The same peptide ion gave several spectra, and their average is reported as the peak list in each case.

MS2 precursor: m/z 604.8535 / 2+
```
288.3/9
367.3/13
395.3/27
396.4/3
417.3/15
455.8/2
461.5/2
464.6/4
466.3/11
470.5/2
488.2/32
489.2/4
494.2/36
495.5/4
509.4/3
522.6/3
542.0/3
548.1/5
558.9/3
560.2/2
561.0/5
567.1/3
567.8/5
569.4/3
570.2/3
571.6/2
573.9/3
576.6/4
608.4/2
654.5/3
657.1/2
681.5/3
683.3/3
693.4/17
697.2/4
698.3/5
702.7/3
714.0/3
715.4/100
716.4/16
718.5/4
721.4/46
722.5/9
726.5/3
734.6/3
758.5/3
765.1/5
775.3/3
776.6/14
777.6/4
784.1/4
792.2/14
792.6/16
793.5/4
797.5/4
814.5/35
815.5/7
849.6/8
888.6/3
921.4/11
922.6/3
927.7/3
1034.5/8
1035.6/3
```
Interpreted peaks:
y(2): 288.3
a(4): 367.3
b(4): 395.3
b(4) isotope: 396.4
y(3): 417.3
a(5): 466.3
y(4): 488.2
y(4) isotope: 489.2
b(5): 494.2
b(6): 608.4
a(7): 693.4
y(6): 715.4
y(6) isotope: 716.4
b(7): 721.4
b(7) isotope: 722.5
b(8): 792.6
b(8) isotope: 793.5
y(7)-NH3: 797.5
y(7): 814.5
y(7) isotope: 815.5
b(9): 921.4
b(9) isotope: 922.6
b(10): 1034.5
b(10) isotope: 1035.6
Ranked matches:
* Q(pyro)GIIVNLAELR	0.99
Chemical formula: C54H93N15O16
Monoisotopic mass: 1207.6925 Da
Intensity explained: 73%
Backbone bonds with an ion: 7 of 10
Taxon: Escherichia coli

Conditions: The sample comes from Escherichia coli. The spectra were recorded with CID fragmentation. Fragment m/z values are accurate only to about 0.5.